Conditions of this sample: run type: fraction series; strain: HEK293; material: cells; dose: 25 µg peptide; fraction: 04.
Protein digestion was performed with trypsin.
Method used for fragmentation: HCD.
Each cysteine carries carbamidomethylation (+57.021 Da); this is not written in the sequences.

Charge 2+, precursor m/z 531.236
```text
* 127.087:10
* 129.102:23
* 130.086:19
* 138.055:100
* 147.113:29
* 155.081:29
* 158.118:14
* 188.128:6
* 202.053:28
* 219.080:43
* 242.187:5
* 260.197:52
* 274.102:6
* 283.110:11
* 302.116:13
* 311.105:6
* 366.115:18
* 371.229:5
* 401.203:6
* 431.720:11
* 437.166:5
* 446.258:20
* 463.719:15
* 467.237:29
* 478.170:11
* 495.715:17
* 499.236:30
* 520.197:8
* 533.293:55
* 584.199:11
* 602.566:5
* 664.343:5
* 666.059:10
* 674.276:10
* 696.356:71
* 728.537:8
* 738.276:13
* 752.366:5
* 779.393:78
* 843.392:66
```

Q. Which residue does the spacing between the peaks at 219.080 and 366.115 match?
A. The peaks are 147.035 apart, matching methionine (M) with oxidation with residue mass 147.035.

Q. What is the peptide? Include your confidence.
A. SMM[Oxidation]YSGELK
Reliability: very strong, 99%
Lower-ranked matches: nothing close

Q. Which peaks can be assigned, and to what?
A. 129.102 is y1-H2O; 130.086 is y1-NH3; 147.113 is y1; 219.080 is b2; 242.187 is y2-H2O; 260.197 is y2; 274.102 is internal-SGE; 283.110 is internal-M[Oxidation]Y-CO; 302.116 is b3-CH4SO; 311.105 is internal-M[Oxidation]Y; 366.115 is b3; 371.229 is y3-H2O; 437.166 is internal-YSGE; 446.258 is y4; 499.236 is precursor-CH4SO²⁺; 533.293 is y5; 696.356 is y6; 738.276 is b7-CH4SO; 779.393 is y7-CH4SO; 843.392 is y7